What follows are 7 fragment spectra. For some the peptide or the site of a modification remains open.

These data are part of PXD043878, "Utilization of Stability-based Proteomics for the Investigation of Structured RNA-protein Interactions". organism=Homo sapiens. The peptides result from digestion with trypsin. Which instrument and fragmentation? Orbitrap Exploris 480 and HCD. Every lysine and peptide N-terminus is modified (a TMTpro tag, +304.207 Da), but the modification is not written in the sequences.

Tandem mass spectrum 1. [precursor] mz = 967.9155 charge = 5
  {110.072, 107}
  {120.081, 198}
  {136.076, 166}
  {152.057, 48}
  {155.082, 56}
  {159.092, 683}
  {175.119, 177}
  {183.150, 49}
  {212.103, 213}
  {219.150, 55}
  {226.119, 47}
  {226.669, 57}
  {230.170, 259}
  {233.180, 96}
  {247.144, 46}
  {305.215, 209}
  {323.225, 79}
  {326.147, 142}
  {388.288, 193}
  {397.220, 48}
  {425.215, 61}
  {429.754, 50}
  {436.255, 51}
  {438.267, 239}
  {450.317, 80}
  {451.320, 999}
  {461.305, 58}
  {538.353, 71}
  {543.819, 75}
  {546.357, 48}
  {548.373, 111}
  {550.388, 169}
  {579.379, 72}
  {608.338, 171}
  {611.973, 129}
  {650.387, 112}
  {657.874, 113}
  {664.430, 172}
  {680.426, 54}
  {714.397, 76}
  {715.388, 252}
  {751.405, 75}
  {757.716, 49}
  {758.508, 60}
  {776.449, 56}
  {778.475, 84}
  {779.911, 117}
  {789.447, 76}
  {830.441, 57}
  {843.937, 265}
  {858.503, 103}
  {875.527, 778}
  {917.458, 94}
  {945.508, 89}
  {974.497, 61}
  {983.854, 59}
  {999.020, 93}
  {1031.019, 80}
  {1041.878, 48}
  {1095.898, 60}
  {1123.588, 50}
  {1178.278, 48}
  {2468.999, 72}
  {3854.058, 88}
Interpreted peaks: 451.320 = y1 +K; 550.388 = y2 +V; 664.430 = y3 +N; 778.475 = y4 +N; 875.527 = y5 +P; 438.267 = y5++; 436.255 = b1 +M; 543.819 = b4++ +SMK; 608.338 = b5++ +E; 657.874 = b6++ +V; 715.388 = b7++ +D; 779.911 = b8++ +E; 843.937 = b9++ +Q; 917.458 = b10++ +M[Oxidation]; 1031.019 = b12++ +LN; 945.508 = b16+++; 1095.898 = b20+++; 858.503 = y5-NH3; 429.754 = y5-NH3++; 212.103 = int. PN; 219.150 = int. FV-CO; 247.144 = int. FV; 326.147 = int. PNN; 425.215 = int. PNNV; 776.449 = int. KEVD; 120.081 = imm(F); 136.076 = imm(Y); 159.092 = imm(W); 305.215 = cleaved tag
Proposed sequence: MSMKEVDEQM[Oxidation]LNVQNKNSSYFVEWIPNNVK at M+1 80% or MSMKEVDEQM[Oxidation]LNVQN[Deamidated]KNSSYFVEWIPNNVK 10% or MSMKEVDEQM[Oxidation]LNVQNKN[Deamidated]SSYFVEWIPNNVK 10%
The extra dalton could be deamidation or an isotope peak.

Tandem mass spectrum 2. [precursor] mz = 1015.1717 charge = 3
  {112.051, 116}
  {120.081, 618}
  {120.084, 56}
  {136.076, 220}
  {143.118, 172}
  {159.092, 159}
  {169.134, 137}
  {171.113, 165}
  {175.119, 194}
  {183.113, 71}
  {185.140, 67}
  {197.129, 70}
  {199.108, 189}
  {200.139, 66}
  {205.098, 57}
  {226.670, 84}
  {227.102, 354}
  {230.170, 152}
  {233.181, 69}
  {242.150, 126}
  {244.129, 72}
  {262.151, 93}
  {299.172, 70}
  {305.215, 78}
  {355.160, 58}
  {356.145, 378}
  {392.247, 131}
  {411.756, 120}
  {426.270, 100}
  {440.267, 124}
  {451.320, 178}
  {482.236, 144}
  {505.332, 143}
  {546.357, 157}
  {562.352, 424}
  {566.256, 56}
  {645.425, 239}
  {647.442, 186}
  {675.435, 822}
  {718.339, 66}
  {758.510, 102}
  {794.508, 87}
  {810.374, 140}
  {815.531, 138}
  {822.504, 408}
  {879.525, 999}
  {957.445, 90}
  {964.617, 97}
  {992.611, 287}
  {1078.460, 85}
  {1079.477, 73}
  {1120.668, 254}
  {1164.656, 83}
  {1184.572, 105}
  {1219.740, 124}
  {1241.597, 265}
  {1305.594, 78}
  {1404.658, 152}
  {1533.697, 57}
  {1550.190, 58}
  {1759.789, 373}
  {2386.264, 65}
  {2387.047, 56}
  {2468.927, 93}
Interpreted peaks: 175.119 = y1 +R; 262.151 = y2 +S; 1078.460 = y9; 1305.594 = y12 +GGL; 392.247 = b1 +S; 505.332 = b2 +L; 562.352 = b3 +G; 675.435 = b4 +L; 822.504 = b5 +F; 879.525 = b6 +G; 992.611 = b7 +L; 1120.668 = b8 +Q; 1219.740 = b9 +V; 810.374 = y7-CH4SO; 957.445 = y8-CH4SO; 1184.572 = y11-CH4SO; 1241.597 = y12-CH4SO; 1404.658 = y13-CH4SO; 1533.697 = y14-CH4SO; 1759.789 = y16-CH4SO; 647.442 = a4; 794.508 = a5; 964.617 = a7; 143.118 = int. LG-CO; 169.134 = int. VP-CO; 171.113 = int. LG; 197.129 = int. VP; 199.108 = int. PE-CO; 205.098 = int. FG; 227.102 = int. PE; 242.150 = int. LQ; 299.172 = int. GLQ; 356.145 = int. PEE; 120.081 = imm(F); 136.076 = imm(Y); 305.215 = cleaved tag
Proposed sequence: SLGLFGLQVPEEYGGLGFSNTM[Oxidation]YSR at M+1 99%
Mods: oxidation on M22 | Monoisotopic mass: 3041.5129 Da | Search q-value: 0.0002 | Source protein: Complex I assembly factor ACAD9, mitochondrial (ACAD9, Q9H845)

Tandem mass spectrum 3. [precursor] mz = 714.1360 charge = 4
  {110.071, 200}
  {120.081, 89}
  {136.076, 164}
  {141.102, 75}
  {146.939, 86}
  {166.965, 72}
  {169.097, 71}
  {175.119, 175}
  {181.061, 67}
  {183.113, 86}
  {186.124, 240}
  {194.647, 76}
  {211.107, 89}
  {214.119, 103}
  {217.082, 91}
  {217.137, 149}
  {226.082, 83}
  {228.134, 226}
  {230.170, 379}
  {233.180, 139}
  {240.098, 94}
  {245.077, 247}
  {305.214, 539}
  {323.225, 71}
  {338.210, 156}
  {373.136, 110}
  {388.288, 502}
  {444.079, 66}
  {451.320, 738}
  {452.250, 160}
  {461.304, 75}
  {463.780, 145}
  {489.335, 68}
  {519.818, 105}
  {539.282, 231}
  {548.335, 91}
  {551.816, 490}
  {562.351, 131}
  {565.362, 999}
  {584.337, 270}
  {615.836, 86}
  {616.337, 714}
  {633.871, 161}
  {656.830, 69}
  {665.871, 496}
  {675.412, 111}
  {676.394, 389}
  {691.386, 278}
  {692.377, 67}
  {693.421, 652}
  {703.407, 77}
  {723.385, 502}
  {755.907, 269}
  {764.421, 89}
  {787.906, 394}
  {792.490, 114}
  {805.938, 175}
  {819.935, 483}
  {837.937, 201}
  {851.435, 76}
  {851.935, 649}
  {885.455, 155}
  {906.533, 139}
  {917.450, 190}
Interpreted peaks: 451.320 = y1 +K; 565.362 = y2 +N; 693.421 = y3 +Q; 792.490 = y4 +V; 906.533 = y5 +N; 452.250 = b1 +M[Oxidation]; 539.282 = b2 +S; 551.816 = b4++ +MK; 616.337 = b5++ +E; 665.871 = b6++ +V; 723.385 = b7++ +D; 787.906 = b8++ +E; 851.935 = b9++ +Q; 917.450 = b10++ +M; 548.335 = y2-NH3; 675.412 = y3-H2O; 676.394 = y3-NH3; 186.124 = int. NV-CO; 214.119 = int. NV; 217.082 = int. DE-CO; 228.134 = int. LN; 245.077 = int. DE; 373.136 = int. DEQ; 562.351 = int. KE; 305.214 = cleaved tag
Proposed sequence: M[Oxidation]SMKEVDEQMLNVQNK at M+1 99%
Mods: oxidation on M1 | Monoisotopic mass: 2851.5064 Da | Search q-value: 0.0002

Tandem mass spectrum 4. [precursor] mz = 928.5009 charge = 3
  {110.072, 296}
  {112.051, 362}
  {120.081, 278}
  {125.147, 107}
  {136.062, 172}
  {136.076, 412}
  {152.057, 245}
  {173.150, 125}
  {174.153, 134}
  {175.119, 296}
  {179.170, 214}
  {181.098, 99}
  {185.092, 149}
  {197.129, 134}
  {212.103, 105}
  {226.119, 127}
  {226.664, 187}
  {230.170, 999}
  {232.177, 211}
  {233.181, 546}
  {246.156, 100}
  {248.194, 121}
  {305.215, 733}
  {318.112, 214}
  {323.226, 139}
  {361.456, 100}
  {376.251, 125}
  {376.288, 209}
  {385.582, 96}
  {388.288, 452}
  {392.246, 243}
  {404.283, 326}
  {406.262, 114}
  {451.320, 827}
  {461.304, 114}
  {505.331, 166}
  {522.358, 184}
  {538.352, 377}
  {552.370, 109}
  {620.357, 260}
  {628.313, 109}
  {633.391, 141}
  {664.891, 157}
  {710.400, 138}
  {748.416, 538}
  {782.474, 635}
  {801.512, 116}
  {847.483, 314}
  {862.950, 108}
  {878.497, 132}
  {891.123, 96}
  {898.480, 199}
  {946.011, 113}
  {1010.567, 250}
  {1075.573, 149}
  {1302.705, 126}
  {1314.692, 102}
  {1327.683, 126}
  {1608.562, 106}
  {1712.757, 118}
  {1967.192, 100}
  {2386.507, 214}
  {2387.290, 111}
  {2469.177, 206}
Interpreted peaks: 451.320 = y1 +K; 538.352 = y2 +S; 710.400 = y4 +GD; 898.480 = y6 +TS; 392.246 = b1 +S; 505.331 = b2 +L; 620.357 = b3 +D; 664.891 = b6++ +FKE; 878.497 = b10++; 120.081 = imm(F); 305.215 = cleaved tag
Proposed sequence: SLDFKEQVAEETSGDSK at M+1 99%
Mods: only the fixed ones | Monoisotopic mass: 2781.4854 Da | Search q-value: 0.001 | Source protein: Replication factor C subunit 1 (RFC1, P35251)

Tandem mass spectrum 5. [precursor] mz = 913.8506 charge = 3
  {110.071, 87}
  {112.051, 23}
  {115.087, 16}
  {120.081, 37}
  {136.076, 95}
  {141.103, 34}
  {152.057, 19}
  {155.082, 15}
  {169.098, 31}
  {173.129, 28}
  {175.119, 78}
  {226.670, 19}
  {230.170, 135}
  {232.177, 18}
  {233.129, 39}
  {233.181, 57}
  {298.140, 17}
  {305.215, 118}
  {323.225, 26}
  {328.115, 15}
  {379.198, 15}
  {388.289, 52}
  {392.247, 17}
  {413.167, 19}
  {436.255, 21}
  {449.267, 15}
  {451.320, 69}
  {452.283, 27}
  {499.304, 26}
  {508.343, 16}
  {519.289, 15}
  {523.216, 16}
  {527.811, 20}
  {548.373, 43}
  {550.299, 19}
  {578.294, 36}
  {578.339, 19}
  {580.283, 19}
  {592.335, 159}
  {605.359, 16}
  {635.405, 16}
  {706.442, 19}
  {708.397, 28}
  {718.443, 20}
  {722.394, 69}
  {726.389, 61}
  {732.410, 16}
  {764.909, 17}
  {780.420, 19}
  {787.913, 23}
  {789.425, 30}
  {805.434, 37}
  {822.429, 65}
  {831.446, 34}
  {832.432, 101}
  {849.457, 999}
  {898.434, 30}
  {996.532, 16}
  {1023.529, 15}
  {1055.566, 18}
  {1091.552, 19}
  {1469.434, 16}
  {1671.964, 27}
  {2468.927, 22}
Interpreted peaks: 451.320 = y1 +K; 548.373 = y2 +P; 635.405 = y3 +S; 706.442 = y4 +A; 392.247 = b1 +S; 449.267 = b2 +G; 605.359 = b4 +VG; 718.443 = b5 +L; 1055.566 = b8 +SSY; 136.076 = imm(Y); 305.215 = cleaved tag
Proposed sequence: SGVGLSSYLSTEKDASPK at M+1 90%
Mods: only the fixed ones | Monoisotopic mass: 2737.5320 Da | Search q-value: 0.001 | Source protein: Specifically androgen-regulated gene protein (SARG, Q9BW04)

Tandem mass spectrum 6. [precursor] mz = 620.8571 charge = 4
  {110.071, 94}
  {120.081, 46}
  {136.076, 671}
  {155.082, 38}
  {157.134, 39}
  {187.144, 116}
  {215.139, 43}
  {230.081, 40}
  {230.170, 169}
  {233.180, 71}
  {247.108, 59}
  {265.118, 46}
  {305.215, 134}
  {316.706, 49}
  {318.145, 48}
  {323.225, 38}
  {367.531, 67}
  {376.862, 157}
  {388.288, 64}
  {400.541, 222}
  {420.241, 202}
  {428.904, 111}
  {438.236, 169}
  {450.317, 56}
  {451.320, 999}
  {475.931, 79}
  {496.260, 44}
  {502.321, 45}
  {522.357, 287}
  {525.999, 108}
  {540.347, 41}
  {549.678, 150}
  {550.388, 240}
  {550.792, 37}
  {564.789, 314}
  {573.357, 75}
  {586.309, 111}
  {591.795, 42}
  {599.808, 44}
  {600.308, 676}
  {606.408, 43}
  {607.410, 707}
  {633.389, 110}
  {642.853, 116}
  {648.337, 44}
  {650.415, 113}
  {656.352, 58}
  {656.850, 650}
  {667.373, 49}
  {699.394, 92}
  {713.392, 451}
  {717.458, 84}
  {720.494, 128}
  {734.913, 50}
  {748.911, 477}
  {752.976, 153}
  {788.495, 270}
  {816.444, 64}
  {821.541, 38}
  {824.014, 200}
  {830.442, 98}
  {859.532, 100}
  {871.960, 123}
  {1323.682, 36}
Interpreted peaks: 451.320 = y1 +K; 550.388 = y2 +V; 607.410 = y3 +G; 720.494 = y4 +L; 821.541 = y5 +T; 420.241 = b1 +N[Deamidated]; 496.260 = b6++; 564.789 = b7++ +H; 376.862 = b7+++; 600.308 = b8++ +A; 400.541 = b8+++; 656.850 = b9++ +L; 438.236 = b9+++; 713.392 = b10++ +L; 475.931 = b10+++; 748.911 = b11++ +A; 830.442 = b12++ +Y; 591.795 = b8-NH3++; 648.337 = b9-NH3++; 871.960 = b13-H2O++; 187.144 = int. TL-CO; 215.139 = int. TL; 247.108 = int. YT-H2O; 265.118 = int. YT; 110.071 = imm(H); 136.076 = imm(Y); 305.215 = cleaved tag
Proposed sequence: N[Deamidated]GQTREHALLAYTLGVK 99%
Mods: deamidation on N1 | Monoisotopic mass: 2479.4044 Da | Error: -2.1 ppm | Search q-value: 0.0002

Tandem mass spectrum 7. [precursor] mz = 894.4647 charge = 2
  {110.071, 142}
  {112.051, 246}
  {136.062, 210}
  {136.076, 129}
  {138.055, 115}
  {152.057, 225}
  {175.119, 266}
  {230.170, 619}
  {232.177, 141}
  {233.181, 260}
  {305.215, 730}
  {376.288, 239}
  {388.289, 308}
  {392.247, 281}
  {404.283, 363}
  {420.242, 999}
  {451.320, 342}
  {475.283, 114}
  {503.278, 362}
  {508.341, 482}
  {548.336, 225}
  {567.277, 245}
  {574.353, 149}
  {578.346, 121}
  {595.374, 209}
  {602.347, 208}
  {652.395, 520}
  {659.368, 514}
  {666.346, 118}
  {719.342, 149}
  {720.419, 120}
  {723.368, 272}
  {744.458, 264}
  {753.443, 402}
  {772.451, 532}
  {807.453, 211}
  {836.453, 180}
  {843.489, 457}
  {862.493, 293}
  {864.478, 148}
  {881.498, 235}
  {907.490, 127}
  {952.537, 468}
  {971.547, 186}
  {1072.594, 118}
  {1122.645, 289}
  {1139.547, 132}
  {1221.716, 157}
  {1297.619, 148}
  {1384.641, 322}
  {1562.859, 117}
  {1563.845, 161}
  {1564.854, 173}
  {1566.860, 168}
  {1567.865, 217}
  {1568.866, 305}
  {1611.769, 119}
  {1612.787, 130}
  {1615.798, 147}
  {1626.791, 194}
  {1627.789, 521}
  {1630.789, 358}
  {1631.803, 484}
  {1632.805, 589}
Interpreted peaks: 175.119 = y1 +R; 719.342 = y9; 1139.547 = y13; 1297.619 = y15 +SA; 1384.641 = y16 +S; 404.283 = b1 +V; 578.346 = b3 +SS; 720.419 = b5 +AA; 807.453 = b6 +S; 376.288 = a1; 136.076 = imm(Y); 305.215 = cleaved tag
Proposed sequence: VSSAASVYAGAGGSGSR 90%
Mods: only the fixed ones | Monoisotopic mass: 1786.9134 Da | Error: +0.8 ppm | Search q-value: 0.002 | Source protein: Keratin, type I cytoskeletal 18 (KRT18, P05783)